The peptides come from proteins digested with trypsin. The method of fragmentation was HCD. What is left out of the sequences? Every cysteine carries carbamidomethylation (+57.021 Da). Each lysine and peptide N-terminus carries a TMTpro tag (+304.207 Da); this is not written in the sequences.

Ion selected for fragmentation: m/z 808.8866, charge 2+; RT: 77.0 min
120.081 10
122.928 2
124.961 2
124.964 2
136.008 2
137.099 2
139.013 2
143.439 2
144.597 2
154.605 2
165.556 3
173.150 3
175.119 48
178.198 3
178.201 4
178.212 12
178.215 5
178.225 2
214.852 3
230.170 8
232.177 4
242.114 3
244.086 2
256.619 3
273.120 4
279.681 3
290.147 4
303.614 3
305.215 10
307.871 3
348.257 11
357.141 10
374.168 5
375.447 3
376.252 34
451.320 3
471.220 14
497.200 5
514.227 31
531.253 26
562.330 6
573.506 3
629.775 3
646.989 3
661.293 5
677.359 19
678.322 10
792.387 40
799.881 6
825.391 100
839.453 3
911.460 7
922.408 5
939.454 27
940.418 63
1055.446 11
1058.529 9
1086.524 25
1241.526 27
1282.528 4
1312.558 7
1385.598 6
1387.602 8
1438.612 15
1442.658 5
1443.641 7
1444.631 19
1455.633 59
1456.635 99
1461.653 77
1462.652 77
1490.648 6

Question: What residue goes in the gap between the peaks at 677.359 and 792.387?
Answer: The observed gap, 115.028, agrees with the residue mass of aspartate (D), 115.027.

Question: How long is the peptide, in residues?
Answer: 11 residues.

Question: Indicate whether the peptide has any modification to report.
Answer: No, none.

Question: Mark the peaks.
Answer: 175.119 y1 +R; 290.147 y2 +D; 531.253 y5 +PGS; 678.322 y6 +F; 825.391 y7 +F; 940.418 y8 +D; 1055.446 y9 +D; 1241.526 y10 +W; 376.252 b1 +A; 562.330 b2 +W; 677.359 b3 +D; 792.387 b4 +D; 939.454 b5 +F; 1086.524 b6 +F; 1442.658 b10; 273.120 y2-NH3; 514.227 y5-NH3; 661.293 y6-NH3; 922.408 y8-H2O; 348.257 a1; 911.460 a5; 1058.529 a6; 799.881 p-H2O++; 242.114 internal PGS; 357.141 internal PGSD; 120.081 imm. F; 305.215 tag ion

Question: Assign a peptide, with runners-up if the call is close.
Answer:
1. AWDDFFPGSDR 0.99

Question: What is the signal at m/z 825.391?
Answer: m/z 825.391 represents y7, namely the last 7 residues (FFPGSDR), charge 1+.